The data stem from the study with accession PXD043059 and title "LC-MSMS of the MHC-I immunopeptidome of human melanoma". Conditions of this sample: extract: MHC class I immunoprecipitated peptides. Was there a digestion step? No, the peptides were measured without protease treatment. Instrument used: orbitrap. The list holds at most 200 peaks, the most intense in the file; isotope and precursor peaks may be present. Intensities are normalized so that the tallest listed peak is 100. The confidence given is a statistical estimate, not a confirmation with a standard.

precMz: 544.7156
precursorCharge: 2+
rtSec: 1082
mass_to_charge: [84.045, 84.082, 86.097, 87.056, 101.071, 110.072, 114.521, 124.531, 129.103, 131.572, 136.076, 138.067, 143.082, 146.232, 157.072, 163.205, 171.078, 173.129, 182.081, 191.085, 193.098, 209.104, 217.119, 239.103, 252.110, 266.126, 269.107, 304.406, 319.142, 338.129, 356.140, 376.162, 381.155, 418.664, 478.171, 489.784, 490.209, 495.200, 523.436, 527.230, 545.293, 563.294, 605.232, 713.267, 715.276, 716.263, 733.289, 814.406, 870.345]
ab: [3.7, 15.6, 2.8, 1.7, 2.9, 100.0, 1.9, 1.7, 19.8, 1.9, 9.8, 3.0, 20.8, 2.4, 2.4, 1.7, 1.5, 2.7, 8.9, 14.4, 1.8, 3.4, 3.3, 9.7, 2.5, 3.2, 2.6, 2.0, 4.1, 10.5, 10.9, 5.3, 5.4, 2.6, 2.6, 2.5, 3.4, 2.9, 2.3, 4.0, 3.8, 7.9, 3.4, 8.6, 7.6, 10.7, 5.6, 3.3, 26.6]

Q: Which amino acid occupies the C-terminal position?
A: It is tyrosine (Y).

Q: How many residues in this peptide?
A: 9 residues in total.

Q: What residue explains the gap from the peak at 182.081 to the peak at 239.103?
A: Here the gap is 57.022, a match for glycine (G) with its residue mass of 57.021.

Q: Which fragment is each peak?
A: 182.081 y1+, 239.103 y2+, 376.162 y3+, 490.209 y4+, 605.232 y5+, 733.289 y6+, 870.345 y7+, 356.140 b3+, 713.267 b6+, 715.276 y6-H2O+, 716.263 y6-NH3+, 338.129 b3-H2O+, 191.085 a2+, 252.110 internal-NH, 266.126 internal-HQ, 269.107 internal-MH, 381.155 internal-HQD, 84.045 immonium Q-NH3, 87.056 immonium N, 101.071 immonium Q, 110.072 immonium H, 136.076 immonium Y

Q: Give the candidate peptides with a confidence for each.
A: SMHQDNHGY (very high)

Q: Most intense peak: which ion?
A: m/z 110.072 is labelled immonium H, which refers to the immonium ion of histidine.

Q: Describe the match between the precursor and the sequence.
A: The calculated m/z comes out at 544.7143, for an error of +2.3 ppm.

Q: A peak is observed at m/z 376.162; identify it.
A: mz=376.162; ion=y3+; description=the last 3 residues (HGY), charge 1+

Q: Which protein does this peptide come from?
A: Palladin (PALLD, Q8WX93), residues 1282 to 1290.